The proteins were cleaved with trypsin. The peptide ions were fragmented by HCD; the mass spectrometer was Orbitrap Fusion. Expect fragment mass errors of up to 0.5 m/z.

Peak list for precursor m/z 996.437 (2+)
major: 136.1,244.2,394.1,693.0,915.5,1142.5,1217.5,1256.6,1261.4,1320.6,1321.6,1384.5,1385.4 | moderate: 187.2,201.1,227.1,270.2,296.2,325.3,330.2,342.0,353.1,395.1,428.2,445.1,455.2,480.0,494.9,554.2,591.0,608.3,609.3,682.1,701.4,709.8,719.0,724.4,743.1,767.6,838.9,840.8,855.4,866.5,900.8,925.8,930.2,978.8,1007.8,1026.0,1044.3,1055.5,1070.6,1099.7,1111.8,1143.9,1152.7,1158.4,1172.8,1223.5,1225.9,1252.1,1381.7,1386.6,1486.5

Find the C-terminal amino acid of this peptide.
K = lysine.

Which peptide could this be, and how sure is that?
YDDITPEDIM[Dioxidation]SAAMYPK
Estimated probability: 90%

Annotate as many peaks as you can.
{"y2": 244.2, "b3": 394.1, "b3 iso1": 395.1, "b5": 608.3, "y5": 609.3, "y12++": 693.0, "y8": 930.2, "b9-H2O": 1044.3, "y10": 1158.4, "y12": 1384.5, "y12 iso1": 1385.4}